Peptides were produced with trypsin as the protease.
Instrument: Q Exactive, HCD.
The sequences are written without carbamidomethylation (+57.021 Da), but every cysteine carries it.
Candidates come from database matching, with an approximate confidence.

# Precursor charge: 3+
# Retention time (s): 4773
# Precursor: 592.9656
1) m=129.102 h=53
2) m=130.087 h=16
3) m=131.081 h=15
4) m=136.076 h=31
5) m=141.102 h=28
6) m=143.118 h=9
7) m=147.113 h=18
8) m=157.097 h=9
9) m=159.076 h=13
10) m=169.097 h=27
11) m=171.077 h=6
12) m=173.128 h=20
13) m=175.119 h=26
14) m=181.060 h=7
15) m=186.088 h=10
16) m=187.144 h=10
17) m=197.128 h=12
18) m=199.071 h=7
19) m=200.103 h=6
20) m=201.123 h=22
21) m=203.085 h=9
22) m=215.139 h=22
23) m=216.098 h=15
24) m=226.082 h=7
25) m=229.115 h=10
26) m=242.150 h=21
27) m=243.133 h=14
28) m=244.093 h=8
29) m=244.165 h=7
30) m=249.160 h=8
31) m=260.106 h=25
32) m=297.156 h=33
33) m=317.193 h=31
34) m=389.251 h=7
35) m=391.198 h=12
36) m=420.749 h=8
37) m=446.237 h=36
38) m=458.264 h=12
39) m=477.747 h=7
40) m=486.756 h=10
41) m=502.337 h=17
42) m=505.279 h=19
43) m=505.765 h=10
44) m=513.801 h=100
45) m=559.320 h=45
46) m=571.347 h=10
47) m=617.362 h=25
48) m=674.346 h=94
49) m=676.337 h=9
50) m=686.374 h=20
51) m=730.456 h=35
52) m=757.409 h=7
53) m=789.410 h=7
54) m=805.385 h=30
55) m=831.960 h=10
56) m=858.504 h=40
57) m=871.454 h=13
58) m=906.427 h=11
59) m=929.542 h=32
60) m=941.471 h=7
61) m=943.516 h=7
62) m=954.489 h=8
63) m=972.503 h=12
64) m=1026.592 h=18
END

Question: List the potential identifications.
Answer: KTDILDANTMDLEAAR [0.99]

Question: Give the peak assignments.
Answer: 175.12 -> y1; 317.19 -> y3; 446.24 -> y4; 559.32 -> y5; 674.35 -> y6; 805.39 -> y7; 906.43 -> y8; 458.26 -> b4; 571.35 -> b5; 686.37 -> b6; 757.41 -> b7; 871.45 -> b8; 972.50 -> b9; 486.76 -> b9 2+; 954.49 -> b9-H2O; 477.75 -> b9-H2O 2+
Likely interfering peptide: SAPAQLDLTLR (2+), giving 159.08 -> b2; 389.25 -> y3; 502.34 -> y4; 617.36 -> y5; 858.50 -> y7; 929.54 -> y8; 1026.59 -> y9